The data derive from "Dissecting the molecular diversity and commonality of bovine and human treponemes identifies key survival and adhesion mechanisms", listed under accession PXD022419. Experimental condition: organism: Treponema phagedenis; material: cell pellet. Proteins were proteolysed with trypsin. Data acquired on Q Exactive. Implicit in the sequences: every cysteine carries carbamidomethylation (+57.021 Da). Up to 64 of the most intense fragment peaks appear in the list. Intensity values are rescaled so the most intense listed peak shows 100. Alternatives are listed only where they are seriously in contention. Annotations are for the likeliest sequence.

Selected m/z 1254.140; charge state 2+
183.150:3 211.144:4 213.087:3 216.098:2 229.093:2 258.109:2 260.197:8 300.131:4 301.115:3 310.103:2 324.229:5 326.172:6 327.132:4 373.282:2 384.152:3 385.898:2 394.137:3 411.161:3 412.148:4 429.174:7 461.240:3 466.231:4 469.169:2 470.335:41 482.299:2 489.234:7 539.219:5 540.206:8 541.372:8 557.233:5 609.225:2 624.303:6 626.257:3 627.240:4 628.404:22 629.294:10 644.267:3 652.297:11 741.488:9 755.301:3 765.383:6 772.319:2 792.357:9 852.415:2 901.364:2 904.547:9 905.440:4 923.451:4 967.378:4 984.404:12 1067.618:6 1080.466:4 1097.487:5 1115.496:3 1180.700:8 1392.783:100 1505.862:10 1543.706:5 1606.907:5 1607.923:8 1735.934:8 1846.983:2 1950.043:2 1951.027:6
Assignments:
| m/z | ion |
|---|---|
| 260.197 | y2 +LK |
| 373.282 | y3 +I |
| 470.335 | y4 +P |
| 541.372 | y5 +A |
| 628.404 | y6 +S |
| 741.488 | y7 +I |
| 904.547 | y8 +Y |
| 1067.618 | y9 +Y |
| 1180.700 | y10 +L |
| 1392.783 | y12 +PD |
| 1505.862 | y13 +I |
| 1606.907 | y14 +T |
| 1951.027 | y17 +SQE |
| 300.131 | b4 |
| 429.174 | b5 +E |
| 557.233 | b6 +Q |
| 644.267 | b7 +S |
| 772.319 | b8 +Q |
| 901.364 | b9 +E |
| 1115.496 | b11 +TI |
| 1846.983 | y16-NH3 |
| 411.161 | b5-H2O |
| 412.148 | b5-NH3 |
| 539.219 | b6-H2O |
| 540.206 | b6-NH3 |
| 626.257 | b7-H2O |
| 627.240 | b7-NH3 |
| 755.301 | b8-NH3 |
| 984.404 | b10-H2O |
| 1097.487 | b11-H2O |
| 183.150 | IP-CO internal |
| 211.144 | IP internal |
| 213.087 | PD internal |
| 216.098 | QS internal |
| 229.093 | GGN internal |
| 258.109 | EQ internal |
| 301.115 | GNE internal |
| 324.229 | PIL internal |
| 326.172 | IPD internal |
| 327.132 | YY internal |
| 489.234 | PDLY internal |
| 652.297 | PDLYY internal |
| 765.383 | PDLYYI internal |
| 1607.923 | y14 isotope |
Plausible peptides:
#1 AGGNEQSQETIPDLYYISAPILK, probability 99%
Intensity explained: 82%
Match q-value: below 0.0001
Source protein: DUF2846 domain-containing protein (FUT82_07675, A0A0B7GV89)
Protein positions: 30-52
Neutral mass: 2506.265 Da
Order taken from the database: A1-N4, P12-D13, L22-K23